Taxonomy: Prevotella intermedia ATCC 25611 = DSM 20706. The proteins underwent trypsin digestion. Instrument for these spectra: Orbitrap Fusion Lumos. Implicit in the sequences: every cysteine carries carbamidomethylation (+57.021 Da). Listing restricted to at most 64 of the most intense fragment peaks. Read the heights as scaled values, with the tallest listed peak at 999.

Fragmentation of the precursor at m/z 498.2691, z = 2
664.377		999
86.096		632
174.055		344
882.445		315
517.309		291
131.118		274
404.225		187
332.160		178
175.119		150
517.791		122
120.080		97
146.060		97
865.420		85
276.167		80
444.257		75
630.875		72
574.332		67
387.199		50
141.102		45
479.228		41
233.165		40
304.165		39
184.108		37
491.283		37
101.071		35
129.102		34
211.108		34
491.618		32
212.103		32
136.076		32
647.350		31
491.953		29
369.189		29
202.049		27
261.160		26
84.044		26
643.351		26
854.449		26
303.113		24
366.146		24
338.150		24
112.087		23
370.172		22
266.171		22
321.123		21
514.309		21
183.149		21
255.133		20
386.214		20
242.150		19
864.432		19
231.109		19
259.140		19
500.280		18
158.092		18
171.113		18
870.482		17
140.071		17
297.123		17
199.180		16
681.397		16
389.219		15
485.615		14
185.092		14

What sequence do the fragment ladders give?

The precursor, m/z 498.2691 with charge state 2+, has neutral mass 994.524 Da.

y ladder, starting at 19.018 for water plus a proton, read from the C-terminus:
y1 175.119: +156.101 = R
y2 276.167: +101.048 = T
y3 404.225: +128.058 = Q
y4 517.309: +113.084 = L/I
y5 664.377: +147.068 = F
y ion 882.445: +218.068 = perhaps A + M(+15.99), or M + S (order unknown)
Last y ion to whole peptide (MH+): 113.09 = L/I

b ions read from the N-terminal end; the starting point is a proton (1.007):
b ion 332.160: +331.153 = a gap of unknown composition
b ion 479.228: +147.068 = F

Together the steps give L<218.068>FLQTR, with each open stretch written as its mass. L = Leu or Ile.

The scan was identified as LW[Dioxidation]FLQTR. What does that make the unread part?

W[Dioxidation] accounts for the 218.068 gap (calc. 218.069).
Calculated mass 994.524 Da; observed 994.524 Da.

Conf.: probable
Interpreted peaks: 664.377 (y5), 86.096 (Imm-L/I), 882.445 (y6), 517.309 (y4), 404.225 (y3), 332.160 (b2), 175.119 (y1), 120.080 (Imm-F), 865.420 (y6-NH3), 276.167 (y2), 387.199 (y3-NH3), 479.228 (b3), 233.165 (int. FL-CO), 304.165 (a2), 101.071 (Imm-Q), 647.350 (y5-NH3), 261.160 (int. FL), 84.044 (Imm-Q-NH3), 366.146 (int. W[Dioxidation]F), 338.150 (int. W[Dioxidation]F-CO), 112.087 (Imm-R-NH3), 386.214 (y3-H2O), 242.150 (int. LQ), 864.432 (y6-H2O), 259.140 (y2-NH3), 500.280 (y4-NH3), 158.092 (y1-NH3), 389.219 (int. FLQ)